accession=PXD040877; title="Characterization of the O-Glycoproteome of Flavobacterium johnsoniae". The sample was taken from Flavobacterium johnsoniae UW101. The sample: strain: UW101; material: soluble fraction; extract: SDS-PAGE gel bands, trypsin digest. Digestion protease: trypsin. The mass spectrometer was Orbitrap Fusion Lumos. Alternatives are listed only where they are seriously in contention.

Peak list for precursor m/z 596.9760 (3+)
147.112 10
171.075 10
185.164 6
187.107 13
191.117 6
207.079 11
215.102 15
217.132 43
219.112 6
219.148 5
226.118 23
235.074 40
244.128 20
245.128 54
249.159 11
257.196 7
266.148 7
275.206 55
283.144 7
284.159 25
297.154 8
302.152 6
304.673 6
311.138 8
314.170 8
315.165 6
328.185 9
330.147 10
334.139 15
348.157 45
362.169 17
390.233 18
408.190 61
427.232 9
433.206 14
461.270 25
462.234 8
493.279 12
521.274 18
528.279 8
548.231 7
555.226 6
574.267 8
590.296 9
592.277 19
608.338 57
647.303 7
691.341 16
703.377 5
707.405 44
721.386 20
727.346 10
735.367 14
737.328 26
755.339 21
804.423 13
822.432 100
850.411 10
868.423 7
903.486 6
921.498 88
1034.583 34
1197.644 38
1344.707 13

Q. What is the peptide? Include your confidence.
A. M(+15.99)SLPFYIVDVFADKK
Conf.: 99%

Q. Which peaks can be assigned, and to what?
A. y1 147.112, y2 275.206, y3 390.233, y4 461.270, y5 608.338, y5^2+ 304.673, y6 707.405, y7 822.432, y8 921.498, y9 1034.583, y10 1197.644, y11 1344.707, y12^2+ 721.386, b2 235.074, b3 348.157, b5 592.277, b6 755.339, b7 868.423, y2-H2O 257.196, y3-NH3^2+ 187.107, y7-H2O 804.423, y8-H2O 903.486, b2-CH4SO 171.075, b3-CH4SO 284.159, b3-H2O 330.147, b5-CH4SO 528.279, b5-H2O 574.267, b6-CH4SO 691.341, b6-H2O 737.328, b7-H2O 850.411, a2 207.079, a6 727.346, int. FA-CO 191.117, int. VD 215.102, int. PF-CO 217.132, int. FA 219.112, int. DK 244.128, int. PF 245.128, int. FY-CO 283.144, int. FY 311.138, int. VDV 314.170, int. ADK 315.165, int. IVD 328.185, int. FAD 334.139, int. DVF 362.169, int. PFY 408.190, int. DVFA 433.206, int. FADK 462.234, int. LPFY 521.274, int. PFYIVD 735.367

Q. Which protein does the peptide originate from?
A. Phenazine biosynthesis protein PhzF family (Fjoh_2247, A5FHN5), residues 1 to 15.

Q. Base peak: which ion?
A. That's y7 at m/z 822.432, in other words the last 7 residues (DVFADKK), charge 1+.